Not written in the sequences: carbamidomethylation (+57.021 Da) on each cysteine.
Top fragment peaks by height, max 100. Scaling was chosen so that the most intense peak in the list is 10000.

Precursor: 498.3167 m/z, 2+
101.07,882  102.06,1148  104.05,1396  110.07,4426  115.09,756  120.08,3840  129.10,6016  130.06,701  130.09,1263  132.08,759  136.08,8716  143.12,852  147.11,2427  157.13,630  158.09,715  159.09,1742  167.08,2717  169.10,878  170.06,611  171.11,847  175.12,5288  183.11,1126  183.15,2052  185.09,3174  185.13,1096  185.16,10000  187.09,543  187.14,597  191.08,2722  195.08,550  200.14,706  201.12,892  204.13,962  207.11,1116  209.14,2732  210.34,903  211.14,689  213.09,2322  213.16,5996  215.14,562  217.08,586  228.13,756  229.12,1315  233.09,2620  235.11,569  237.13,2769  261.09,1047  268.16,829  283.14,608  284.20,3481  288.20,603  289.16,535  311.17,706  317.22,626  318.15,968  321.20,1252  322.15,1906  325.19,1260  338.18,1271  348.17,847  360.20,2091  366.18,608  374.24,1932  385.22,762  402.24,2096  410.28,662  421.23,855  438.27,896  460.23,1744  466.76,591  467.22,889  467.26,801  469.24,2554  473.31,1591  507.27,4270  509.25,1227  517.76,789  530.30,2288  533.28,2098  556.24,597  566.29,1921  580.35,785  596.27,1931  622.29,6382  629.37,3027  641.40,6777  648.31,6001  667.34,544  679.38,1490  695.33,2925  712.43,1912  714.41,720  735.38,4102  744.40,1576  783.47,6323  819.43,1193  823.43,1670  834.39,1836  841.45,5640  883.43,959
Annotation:
  129.10 y1-18
  130.09 y1-17
  147.11 y1
  185.16 a2
  204.13 y2
  213.16 b2
  228.13 internal-AVG
  268.16 internal-PAV
  284.20 b3
  311.17 internal-AAPA
  317.22 y3
  321.20 y7^2
  325.19 internal-PAVG
  374.24 y4
  438.27 internal-PAVGI
  473.31 y5
  641.40 y7
  712.43 y8
  783.47 y9
Candidates, best first:
1) VLAAPAVGIGK (confidence 99%)
Formula: C46H82N12O12 | Calculated mass: 994.6175 Da | Error: +1.3 ppm | Matched intensity: 28% | Bond coverage: 8 of 10 | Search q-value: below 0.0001
Apparently also in the isolation window: HVETEVKNPLPDVQNIR/4 at m/z 497.77, with y1 175.12, b2 237.13, y2 288.20, b3 366.18, y3 402.24, b4 467.22, y4 530.30, b5 596.27, y5 629.37, b6 695.33, y6 744.40, b7 823.43, y7 841.45

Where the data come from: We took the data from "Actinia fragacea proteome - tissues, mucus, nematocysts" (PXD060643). Organism: Actinia fragacea. Conditions of this sample: material: nematocysts; extract: SDT buffer protein extract, trypsin digest. Digest: trypsin. Instrument | Q Exactive HF.